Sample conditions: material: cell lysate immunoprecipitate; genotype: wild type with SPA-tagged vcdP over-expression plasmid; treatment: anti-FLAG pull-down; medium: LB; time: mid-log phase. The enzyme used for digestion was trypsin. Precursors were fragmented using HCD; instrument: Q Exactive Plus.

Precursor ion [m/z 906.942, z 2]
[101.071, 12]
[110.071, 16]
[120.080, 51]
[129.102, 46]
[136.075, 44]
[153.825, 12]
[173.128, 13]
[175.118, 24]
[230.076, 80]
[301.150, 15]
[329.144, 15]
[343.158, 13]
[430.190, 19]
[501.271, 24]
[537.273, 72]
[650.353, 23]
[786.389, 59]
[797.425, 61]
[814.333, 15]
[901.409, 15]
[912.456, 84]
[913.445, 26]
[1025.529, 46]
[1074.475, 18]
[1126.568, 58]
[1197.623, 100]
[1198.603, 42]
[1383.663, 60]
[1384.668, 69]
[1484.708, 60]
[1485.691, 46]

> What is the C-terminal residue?
R, that is, arginine.

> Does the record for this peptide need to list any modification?
Nope.

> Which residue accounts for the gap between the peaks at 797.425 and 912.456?
That is a gap of 115.031, so it matches aspartate (D) (residue mass 115.027).

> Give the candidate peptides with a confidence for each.
DGGVTGEATLDFISQFR
Match confidence: 0.99
Alternatives: none found

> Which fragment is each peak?
101.071 is imm(Q) | 120.080 is imm(F) | 175.118 is y1 | 230.076 is b3 | 301.150 is a4 | 329.144 is b4 | 430.190 is b5 | 537.273 is y4 | 650.353 is y5 | 797.425 is y6 | 901.409 is b10 | 912.456 is y7 | 1025.529 is y8 | 1126.568 is y9 | 1197.623 is y10 | 1383.663 is y12 | 1384.668 is y12 isotope | 1484.708 is y13